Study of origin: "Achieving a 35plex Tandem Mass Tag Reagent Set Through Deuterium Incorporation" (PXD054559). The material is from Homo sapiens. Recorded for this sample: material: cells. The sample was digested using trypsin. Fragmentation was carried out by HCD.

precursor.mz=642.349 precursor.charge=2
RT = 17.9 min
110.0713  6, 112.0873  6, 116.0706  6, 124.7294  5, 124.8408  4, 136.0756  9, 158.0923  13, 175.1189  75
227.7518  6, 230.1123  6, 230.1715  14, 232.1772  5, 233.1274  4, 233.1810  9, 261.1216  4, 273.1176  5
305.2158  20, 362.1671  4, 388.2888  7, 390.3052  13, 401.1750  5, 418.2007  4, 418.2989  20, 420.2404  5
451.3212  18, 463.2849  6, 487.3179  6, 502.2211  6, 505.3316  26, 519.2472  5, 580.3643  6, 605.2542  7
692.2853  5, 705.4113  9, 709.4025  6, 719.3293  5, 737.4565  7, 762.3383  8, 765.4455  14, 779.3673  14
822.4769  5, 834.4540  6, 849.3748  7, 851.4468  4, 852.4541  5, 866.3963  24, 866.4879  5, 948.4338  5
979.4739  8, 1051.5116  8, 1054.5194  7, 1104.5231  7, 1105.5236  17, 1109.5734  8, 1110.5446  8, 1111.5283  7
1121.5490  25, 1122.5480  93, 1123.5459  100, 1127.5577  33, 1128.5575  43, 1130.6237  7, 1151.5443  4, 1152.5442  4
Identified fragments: 175.1189 [y1], 418.2007 [y3], 519.2472 [y4], 779.3673 [y6], 866.3963 [y7], 418.2989 [b1], 505.3316 [b2], 765.4455 [b4], 866.4879 [b5], 1109.5734 [b7], 158.0923 [y1-NH3], 273.1176 [y2-NH3], 401.1750 [y3-NH3], 502.2211 [y4-NH3], 762.3383 [y6-NH3], 849.3748 [y7-NH3], 487.3179 [b2-H2O], 390.3052 [a1], 362.1671 [PYT internal], 605.2542 [PYTQD internal], 112.0873 [immonium R-NH3], 136.0756 [immonium Y], 305.2158 [whole tag]
Proposed peptide: (tmtpro)-ISPYTQDR
How sure: 98%
Runners-up: none in contention
Modified residues: a TMTpro tag on the N-terminus
Explained intensity: 36%
Protein: Bifunctional 3'-phosphoadenosine 5'-phosphosulfate synthase 1 (PAPSS1, O43252)
Protein positions: 132-139
Protein's organism: Homo sapiens
Measured neutral mass: 1282.683 Da
Peptide ends: one end was not made by the enzyme
Stretches of unproven order: P3-Y4, Q6-D7